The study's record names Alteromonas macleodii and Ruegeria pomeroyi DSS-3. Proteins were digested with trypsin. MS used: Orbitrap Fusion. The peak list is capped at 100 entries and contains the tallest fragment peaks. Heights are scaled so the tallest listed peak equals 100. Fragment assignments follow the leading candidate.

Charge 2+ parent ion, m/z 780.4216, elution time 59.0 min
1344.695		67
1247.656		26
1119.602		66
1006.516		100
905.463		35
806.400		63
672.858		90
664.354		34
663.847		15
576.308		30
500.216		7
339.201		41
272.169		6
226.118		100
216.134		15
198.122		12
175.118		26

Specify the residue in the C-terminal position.
R = arginine.

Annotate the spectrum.
175.118 = y1 | 576.308 = y6 | 806.400 = y8 | 905.463 = y9 | 1006.516 = y10 | 1119.602 = y11 | 1247.656 = y12 | 1344.695 = y13 | 672.858 = y13 2+ | 216.134 = b2 | 663.847 = y13-H2O 2+ | 198.122 = b2-H2O | 226.118 = internal PQ | 339.201 = internal PQL

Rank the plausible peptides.
SKPQLTVTEGSSGLR - 99%